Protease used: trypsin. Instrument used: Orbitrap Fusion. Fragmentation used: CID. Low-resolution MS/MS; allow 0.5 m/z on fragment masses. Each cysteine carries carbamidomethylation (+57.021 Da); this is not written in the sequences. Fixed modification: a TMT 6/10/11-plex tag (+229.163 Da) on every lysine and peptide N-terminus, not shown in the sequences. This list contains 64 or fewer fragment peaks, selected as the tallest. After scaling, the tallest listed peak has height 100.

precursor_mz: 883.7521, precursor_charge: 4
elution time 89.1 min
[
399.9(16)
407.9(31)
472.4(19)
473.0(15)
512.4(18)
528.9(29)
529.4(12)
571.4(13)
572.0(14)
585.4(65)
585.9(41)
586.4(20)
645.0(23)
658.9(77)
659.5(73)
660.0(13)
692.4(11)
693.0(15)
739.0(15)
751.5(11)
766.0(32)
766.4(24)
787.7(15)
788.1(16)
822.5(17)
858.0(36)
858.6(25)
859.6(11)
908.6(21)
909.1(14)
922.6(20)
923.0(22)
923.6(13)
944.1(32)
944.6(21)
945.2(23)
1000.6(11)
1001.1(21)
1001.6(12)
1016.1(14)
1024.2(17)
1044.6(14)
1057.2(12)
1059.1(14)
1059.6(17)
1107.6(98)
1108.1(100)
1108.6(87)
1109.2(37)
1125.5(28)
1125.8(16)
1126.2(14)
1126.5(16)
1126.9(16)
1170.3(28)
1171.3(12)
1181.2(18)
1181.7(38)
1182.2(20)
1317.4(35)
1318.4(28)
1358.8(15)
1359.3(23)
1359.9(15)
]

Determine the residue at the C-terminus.
Residue: arginine (R).

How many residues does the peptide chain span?
It contains 26 residues.

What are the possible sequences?
LKDELLFPSWEALFSGSEGPLKPGAR (0.99)

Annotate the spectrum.
693.0 (y12++); 766.4 (y13++); 858.6 (y15++); 923.0 (y16++); 1016.1 (y17++); 1059.6 (y18++); 1108.1 (y19++); 1181.7 (y20++); 1359.3 (y23++); 944.6 (b4); 473.0 (b4++); 529.4 (b5++); 585.9 (b6++); 659.5 (b7++); 751.5 (b9++); 909.1 (b11++); 1001.1 (b13++)

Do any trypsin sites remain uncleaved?
No cut occurred after K2, so the count is 1.